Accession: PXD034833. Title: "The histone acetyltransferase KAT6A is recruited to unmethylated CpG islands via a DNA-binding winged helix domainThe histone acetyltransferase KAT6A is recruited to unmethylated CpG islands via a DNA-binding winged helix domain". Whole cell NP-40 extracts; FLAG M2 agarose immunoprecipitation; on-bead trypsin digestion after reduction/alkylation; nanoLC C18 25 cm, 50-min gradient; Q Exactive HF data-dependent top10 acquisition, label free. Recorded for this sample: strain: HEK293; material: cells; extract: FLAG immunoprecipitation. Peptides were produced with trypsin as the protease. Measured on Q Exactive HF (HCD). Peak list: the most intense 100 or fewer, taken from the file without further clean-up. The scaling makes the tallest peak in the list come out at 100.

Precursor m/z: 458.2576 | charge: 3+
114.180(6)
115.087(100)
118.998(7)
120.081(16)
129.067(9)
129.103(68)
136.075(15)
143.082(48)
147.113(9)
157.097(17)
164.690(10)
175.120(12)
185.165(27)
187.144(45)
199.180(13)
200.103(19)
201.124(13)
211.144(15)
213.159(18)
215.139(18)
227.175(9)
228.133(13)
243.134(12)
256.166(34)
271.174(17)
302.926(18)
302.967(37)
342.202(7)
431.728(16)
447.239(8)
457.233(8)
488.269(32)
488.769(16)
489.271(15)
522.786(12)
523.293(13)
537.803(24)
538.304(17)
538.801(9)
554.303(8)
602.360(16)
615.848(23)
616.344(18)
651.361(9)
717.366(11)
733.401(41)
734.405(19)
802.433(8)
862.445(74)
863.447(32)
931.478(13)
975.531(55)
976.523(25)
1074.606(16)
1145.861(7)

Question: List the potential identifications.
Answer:
1) AAGVVLEMIREGK (confidence 99%)

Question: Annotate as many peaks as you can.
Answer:
115.087 a2
129.067 int. AG
129.103 y1-H2O
143.082 b2
147.113 y1
157.097 int. GV
185.165 int. VL-CO
200.103 b3
213.159 int. VL
215.139 int. LE-CO
228.133 int. AGV
243.134 int. LE
256.166 int. GVV
342.202 int. VLE
431.728 y7^2
488.269 y8^2
488.769 y8^2 isotope
489.271 y8^2 2nd isotope
537.803 y9^2
538.304 y9^2 isotope
538.801 y9^2 2nd isotope
602.360 y5
615.848 y11^2
616.344 y11^2 isotope
651.361 y12^2
733.401 y6
734.405 y6 isotope
862.445 y7
863.447 y7 isotope
975.531 y8
1074.606 y9

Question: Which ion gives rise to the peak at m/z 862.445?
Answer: Peak m/z 862.445 -> y7: the last 7 residues (EMIREGK), charge 1+.

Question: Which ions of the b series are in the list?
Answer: b2 and b3.

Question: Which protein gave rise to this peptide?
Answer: RuvB-like 2 (RUVBL2, Q9Y230), residues 55 to 67.